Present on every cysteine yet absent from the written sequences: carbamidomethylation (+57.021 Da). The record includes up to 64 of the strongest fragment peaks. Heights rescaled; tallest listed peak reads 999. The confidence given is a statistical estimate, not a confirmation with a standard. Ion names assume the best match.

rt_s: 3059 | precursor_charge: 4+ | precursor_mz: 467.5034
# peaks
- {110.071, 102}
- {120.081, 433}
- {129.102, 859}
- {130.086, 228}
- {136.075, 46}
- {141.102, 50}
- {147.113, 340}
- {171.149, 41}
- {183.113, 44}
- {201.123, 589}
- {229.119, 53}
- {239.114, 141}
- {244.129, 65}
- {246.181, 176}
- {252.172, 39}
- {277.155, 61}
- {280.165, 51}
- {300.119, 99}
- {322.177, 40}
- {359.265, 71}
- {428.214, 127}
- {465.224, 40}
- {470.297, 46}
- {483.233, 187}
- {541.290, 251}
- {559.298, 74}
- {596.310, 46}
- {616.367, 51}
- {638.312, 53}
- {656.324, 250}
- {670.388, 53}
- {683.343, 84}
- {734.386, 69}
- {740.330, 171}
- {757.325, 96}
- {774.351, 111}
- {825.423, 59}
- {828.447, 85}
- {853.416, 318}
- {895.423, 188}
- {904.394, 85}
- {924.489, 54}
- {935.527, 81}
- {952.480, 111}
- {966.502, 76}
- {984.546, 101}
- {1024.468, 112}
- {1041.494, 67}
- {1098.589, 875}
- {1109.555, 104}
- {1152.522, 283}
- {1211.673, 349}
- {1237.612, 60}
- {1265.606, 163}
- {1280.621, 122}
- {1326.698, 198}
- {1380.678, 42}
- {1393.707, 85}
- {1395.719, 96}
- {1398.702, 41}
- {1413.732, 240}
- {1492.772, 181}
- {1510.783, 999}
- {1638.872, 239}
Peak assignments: y13 (1510.783), y9 (1098.589), y1-H2O (129.102), a2 (201.123), y10 (1211.673), y1 (147.113), b6 (656.324), y12 (1413.732), y14 (1638.872), y1-NH3 (130.086), y11 (1326.698), internal-NRPD (483.233), y13-H2O (1492.772), y2 (246.181), internal-KPSD (428.214), y8 (984.546), internal-PSD (300.119), y12-H2O (1395.719), y7 (828.447), internal-PSDLNR (683.343), y3 (359.265), b2 (229.119), b6-H2O (638.312), y5 (616.367), y4-NH3 (470.297), b12 (1380.678)
Proposed peptide: DLKPSDLNRPDEQLVK (99%)
Modified residues: none; Chemical formula: C80H135N23O28; Calculated mass: 1865.9847 Da; Error: -0.1 ppm; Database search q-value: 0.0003; Measured neutral mass: 1865.984 Da

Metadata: Proteins were proteolysed with trypsin. The instrument was Orbitrap Exploris 480.